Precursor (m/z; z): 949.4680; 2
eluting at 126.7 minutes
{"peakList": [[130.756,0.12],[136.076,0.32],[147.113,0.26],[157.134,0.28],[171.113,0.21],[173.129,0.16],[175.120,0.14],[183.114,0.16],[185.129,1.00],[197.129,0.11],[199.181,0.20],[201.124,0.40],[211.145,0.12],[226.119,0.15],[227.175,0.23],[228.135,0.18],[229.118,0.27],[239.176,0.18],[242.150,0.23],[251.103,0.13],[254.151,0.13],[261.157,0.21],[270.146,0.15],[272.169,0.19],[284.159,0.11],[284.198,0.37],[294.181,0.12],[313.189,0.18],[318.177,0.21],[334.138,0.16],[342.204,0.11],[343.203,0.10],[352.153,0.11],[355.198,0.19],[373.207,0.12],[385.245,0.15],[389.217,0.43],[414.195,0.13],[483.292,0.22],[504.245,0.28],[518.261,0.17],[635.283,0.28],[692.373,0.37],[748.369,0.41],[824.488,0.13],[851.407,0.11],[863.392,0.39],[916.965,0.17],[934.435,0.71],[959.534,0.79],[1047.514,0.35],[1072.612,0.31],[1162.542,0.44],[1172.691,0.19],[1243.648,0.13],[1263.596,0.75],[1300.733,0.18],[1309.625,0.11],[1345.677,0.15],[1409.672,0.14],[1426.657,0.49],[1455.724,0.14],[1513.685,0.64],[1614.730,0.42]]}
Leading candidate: LAVTSYTDIADLMDAGNK, confident
Modifications: none | Precursor mass error: +4.0 ppm | Matched intensity: 61% | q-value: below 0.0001 | Protein match: Kinesin-like protein KIF1B (Kif1b, Q60575) | Protein's organism: Mus musculus | Order not fixed by the main ion series: L1-A2
Fragment matches: {"Y immonium": 136.076, "y1": 147.113, "a2": 157.134, "int(AV)": 171.113, "int(VT-CO)": 173.129, "int(VT-H2O)": 183.114, "b2": 185.129, "int(VT)": 201.124, "int(DI)": 229.118, "int(SY)": 251.103, "y2": 261.157, "b3": 284.198, "y3": 318.177, "int(TSY-H2O)": 334.138, "int(TSY)": 352.153, "b4": 385.245, "y4": 389.217, "y5": 504.245, "y6": 635.283, "y7": 748.369, "b8": 851.407, "y8": 863.392, "y9": 934.435, "y10": 1047.514, "y11": 1162.542, "y12": 1263.596, "y13": 1426.657, "y14": 1513.685, "y15": 1614.730}

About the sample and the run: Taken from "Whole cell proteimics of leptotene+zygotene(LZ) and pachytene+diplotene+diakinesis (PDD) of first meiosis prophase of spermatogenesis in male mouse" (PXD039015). Species: Mus musculus. The protease here was trypsin. Tandem mass spectra were obtained on Q Exactive Plus by means of HCD fragmentation.